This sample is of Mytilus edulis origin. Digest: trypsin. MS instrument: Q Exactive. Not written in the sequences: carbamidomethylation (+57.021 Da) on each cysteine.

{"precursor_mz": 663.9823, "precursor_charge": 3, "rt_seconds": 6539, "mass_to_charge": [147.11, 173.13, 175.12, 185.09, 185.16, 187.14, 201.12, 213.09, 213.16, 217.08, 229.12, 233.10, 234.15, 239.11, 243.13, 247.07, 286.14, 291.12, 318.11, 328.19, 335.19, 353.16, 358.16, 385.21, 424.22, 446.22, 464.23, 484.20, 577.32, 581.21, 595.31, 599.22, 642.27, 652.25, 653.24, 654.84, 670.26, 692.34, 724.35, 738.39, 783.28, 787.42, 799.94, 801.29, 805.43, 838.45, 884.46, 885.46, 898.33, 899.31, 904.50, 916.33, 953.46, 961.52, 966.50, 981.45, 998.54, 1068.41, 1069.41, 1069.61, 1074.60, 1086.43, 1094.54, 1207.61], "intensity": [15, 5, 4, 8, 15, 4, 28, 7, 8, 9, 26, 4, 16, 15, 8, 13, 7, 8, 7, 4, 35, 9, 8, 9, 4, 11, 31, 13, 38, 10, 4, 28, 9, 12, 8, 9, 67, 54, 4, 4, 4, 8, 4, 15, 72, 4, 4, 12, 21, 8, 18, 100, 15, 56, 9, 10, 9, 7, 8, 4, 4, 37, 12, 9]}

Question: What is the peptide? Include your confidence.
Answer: HTNMDAMDLGVLDIETSK
Match confidence: 99%
Next best: -

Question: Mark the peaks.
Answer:
y1	147.11
y2	234.15
y3	335.19
y4	464.23
y5	577.32
y6	692.34
y7	805.43
y8	904.50
y9	961.52
y10	1074.60
b2	239.11
b3	353.16
b4	484.20
b5	599.22
b6	670.26
b7	801.29
b8	916.33
b10	1086.43
y4-H2O	446.22
y7-H2O	787.42
b5-H2O	581.21
b6-H2O	652.25
b7-H2O	783.28
b8-H2O	898.33
b10-NH3	1069.41
a6	642.27
internal VL-CO	185.16
internal DL-CO	201.12
internal VL	213.16
internal DL	229.12
internal IE	243.13
internal MD	247.07
internal DLG	286.14
internal MDA	318.11
internal VLD	328.19
internal DIE	358.16
internal DLGV	385.21

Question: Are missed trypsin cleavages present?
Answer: The peptide contains none.